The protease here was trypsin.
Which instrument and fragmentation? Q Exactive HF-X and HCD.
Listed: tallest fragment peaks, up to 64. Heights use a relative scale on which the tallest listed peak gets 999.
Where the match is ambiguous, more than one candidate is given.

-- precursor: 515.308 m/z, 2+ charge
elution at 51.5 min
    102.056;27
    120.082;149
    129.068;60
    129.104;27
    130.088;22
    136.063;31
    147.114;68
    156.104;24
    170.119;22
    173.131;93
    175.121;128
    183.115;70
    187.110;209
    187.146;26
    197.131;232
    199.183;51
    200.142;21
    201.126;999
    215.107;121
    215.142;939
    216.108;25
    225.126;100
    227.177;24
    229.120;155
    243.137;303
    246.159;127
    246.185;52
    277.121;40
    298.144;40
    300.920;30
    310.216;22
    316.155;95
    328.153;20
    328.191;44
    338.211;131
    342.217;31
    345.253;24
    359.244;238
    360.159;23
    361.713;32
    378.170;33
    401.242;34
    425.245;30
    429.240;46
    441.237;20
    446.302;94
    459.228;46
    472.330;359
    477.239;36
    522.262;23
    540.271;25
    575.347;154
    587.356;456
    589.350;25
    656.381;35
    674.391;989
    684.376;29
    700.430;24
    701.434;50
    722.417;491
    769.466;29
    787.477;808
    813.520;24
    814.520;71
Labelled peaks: 175.121 y1; 246.159 y2; 359.244 y3; 472.330 y4; 587.356 y5; 674.391 y6; 787.477 y7; 243.137 b2; 342.217 y3-NH3; 656.381 y6-H2O; 769.466 y7-H2O; 225.126 b2-H2O; 338.211 b3-H2O; 425.245 b4-H2O; 540.271 b5-H2O; 102.056 a1; 215.142 a2; 173.131 internal-LS-CO; 183.115 internal-LS-H2O; 199.183 internal-IL-CO; 201.126 internal-LS; 227.177 internal-IL; 229.120 internal-DI; 298.144 internal-LSD-H2O; 316.155 internal-LSD; 429.240 internal-ILSD
Candidates, best first:
1. EILSDIIAR, probability 0.99
Mods: none; Elemental formula: C45H80N12O15; Backbone bonds with an ion: 7 of 8